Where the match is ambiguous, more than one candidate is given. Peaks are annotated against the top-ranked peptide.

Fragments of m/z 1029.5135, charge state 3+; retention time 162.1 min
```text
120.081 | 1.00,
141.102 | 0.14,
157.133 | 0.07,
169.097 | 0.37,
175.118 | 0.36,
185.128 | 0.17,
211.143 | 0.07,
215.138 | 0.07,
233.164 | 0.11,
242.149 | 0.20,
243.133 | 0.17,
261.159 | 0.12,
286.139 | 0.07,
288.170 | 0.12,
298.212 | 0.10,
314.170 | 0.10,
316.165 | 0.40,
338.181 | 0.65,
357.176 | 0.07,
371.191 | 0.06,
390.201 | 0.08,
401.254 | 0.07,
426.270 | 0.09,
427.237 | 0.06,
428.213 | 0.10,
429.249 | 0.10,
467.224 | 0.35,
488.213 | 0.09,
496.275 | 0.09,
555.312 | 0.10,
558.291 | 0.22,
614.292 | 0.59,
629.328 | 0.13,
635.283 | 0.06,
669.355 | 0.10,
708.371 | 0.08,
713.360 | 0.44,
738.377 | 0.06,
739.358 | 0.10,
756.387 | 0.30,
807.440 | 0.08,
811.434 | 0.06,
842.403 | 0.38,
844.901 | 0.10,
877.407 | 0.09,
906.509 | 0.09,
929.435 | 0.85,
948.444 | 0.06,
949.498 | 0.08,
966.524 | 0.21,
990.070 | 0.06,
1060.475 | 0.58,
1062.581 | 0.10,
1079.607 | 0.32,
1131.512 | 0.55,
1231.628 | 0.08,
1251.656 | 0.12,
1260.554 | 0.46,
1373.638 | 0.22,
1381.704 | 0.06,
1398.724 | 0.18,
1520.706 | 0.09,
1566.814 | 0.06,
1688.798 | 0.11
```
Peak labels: 120.081 is immonium F; 141.102 is internal-PA-CO; 157.133 is a2; 169.097 is internal-PA; 175.118 is y1; 185.128 is b2; 211.143 is internal-PL; 215.138 is internal-LE-CO; 233.164 is internal-FL-CO; 242.149 is internal-LQ; 243.133 is internal-LE; 261.159 is internal-FL; 286.139 is internal-IGD; 298.212 is b3; 314.170 is internal-LEA; 316.165 is internal-FPA; 338.181 is y2; 371.191 is internal-LQE; 390.201 is internal-FLE; 426.270 is b4; 429.249 is internal-PAFL; 467.224 is y3; 496.275 is internal-PLIGD; 555.312 is b5; 558.291 is internal-PAFLE; 614.292 is y4; 629.328 is internal-PAFLEA; 669.355 is b6; 713.360 is y5; 738.377 is b7-H2O; 739.358 is b7-NH3; 756.387 is b7; 842.403 is y6; 844.901 is y14 2+; 929.435 is y7; 949.498 is b9-NH3; 966.524 is b9; 1060.475 is y8; 1062.581 is b10-NH3; 1079.607 is b10; 1131.512 is y9; 1251.656 is b12; 1260.554 is y10; 1373.638 is y11; 1381.704 is b13-NH3; 1398.724 is b13; 1520.706 is y12; 1566.814 is b15; 1688.798 is y14
First choice: ALLQENSPLIGDFPAFLEAMSEVFEYR (0.99)
Monoisotopic mass: 3085.5107 Da; Bond coverage: 22 of 26; From protein: Retrotransposon-like protein 1 (RTL1, A6NKG5); Protein positions: 255-281; Taxon: Homo sapiens; Neutral mass: 3085.519 Da; Order not shown by the fragments: A1-L2, P8-L9, G11-D12, P14-A15

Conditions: The sample was prepared from Homo sapiens. Conditions of this sample: strain: SH-SY5Y; material: cells; genotype: tetracycline-inducible TrkA expression, induced; treatment: NGF, unstimulated control (SILAC mix); method: Q Exactive, triple SILAC labelling; silac time points: 0, 10, 45 min. Enzyme used for proteolysis: trypsin. Precursor fragmentation: HCD.